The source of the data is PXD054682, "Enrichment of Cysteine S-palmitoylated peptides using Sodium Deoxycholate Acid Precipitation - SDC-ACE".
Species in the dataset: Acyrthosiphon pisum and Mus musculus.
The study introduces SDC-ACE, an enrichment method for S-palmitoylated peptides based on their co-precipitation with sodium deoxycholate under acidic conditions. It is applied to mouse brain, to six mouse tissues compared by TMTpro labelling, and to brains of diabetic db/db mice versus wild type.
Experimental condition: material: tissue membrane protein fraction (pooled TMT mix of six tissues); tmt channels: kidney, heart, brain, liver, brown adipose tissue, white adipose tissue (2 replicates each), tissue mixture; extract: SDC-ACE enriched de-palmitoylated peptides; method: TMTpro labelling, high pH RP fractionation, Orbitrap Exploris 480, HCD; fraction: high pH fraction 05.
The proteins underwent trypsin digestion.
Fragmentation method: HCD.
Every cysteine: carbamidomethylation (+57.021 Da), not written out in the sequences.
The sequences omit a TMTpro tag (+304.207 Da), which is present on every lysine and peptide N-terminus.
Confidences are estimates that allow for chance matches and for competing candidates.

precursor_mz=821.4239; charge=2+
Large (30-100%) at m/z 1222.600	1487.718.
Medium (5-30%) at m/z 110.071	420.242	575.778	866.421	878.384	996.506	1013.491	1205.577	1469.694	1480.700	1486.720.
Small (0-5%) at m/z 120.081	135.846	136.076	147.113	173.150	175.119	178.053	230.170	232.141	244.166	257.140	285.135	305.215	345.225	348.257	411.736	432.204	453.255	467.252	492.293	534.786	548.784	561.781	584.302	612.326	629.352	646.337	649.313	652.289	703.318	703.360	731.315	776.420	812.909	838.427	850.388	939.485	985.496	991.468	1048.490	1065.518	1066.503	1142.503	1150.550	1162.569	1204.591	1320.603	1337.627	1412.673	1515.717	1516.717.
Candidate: DPEGYFHFIGR
Confidence: very strong, 99%
Other contenders: -
Modifications: only the fixed ones | Chemical formula: C71[13C]7H109N17[15N]2O20 | Theoretical neutral mass: 1640.8272 Da | Mass error: +3.7 ppm | Matched intensity: 64% | Bonds covered: 9 of 10 | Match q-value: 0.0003
Identified fragments: y1+ at 175.119 | y2+ at 232.141 | y3+ at 345.225 | y4+ at 492.293 | y5+ at 629.352 | y6+ at 776.420 | y7+ at 939.485 | y8+ at 996.506 | y10+ at 1222.600 | b1+ at 420.242 | b3+ at 646.337 | b4+ at 703.360 | b5+ at 866.421 | b6+ at 1013.491 | b7+ at 1150.550 | b7++ at 575.778 | b8++ at 649.313 | y5-NH3+ at 612.326 | y10-H2O+ at 1204.591 | y10-NH3+ at 1205.577 | a5+ at 838.427 | a6+ at 985.496 | p-NH3++ at 812.909 | int. FH-CO at 257.140 | int. FH at 285.135 | int. FHF at 432.204 | int. PEGYFH at 731.315 | imm H at 110.071 | imm F at 120.081 | imm Y at 136.076 | whole tag at 305.215